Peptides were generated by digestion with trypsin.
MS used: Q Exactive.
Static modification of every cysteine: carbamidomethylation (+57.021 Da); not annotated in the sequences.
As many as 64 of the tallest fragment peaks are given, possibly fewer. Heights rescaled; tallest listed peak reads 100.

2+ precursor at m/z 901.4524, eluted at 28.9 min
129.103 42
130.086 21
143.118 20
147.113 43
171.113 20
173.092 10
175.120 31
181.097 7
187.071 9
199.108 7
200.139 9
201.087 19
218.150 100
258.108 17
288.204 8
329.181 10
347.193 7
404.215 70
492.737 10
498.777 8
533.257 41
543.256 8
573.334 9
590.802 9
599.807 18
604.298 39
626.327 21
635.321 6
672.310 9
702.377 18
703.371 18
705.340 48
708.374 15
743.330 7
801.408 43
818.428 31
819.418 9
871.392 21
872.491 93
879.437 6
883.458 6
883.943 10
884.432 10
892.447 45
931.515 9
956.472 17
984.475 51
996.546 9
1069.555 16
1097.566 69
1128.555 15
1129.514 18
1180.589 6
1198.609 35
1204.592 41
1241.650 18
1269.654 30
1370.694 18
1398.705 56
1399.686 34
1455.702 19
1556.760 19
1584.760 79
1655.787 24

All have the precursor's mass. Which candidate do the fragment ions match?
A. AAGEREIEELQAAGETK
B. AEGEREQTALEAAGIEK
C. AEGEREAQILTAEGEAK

Pick C, AEGEREAQILTAEGEAK.

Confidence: very high
What each peak is: 147.113: y1, 218.150: y2, 347.193: y3, 404.215: y4, 533.257: y5, 604.298: y6, 705.340: y7, 818.428: y8, 931.515: y9, 708.374: y13²⁺, 801.408: y15²⁺, 201.087: b2, 258.108: b3, 543.256: b5, 743.330: b7, 871.392: b8, 984.475: b9, 492.737: b9²⁺, 1097.566: b10, 1198.609: b11, 599.807: b11²⁺, 1269.654: b12, 635.321: b12²⁺, 1398.705: b13, 1455.702: b14, 1584.760: b15, 1655.787: b16, 129.103: y1-H2O, 130.086: y1-NH3, 200.139: y2-H2O, 329.181: y3-H2O, 1241.650: y12-H2O, 1180.589: b11-H2O, 590.802: b11-H2O²⁺, 626.327: b12-H2O²⁺, 173.092: a2, 1370.694: a13, 1556.760: a15, 892.447: parent-H2O²⁺, 187.071: int. EG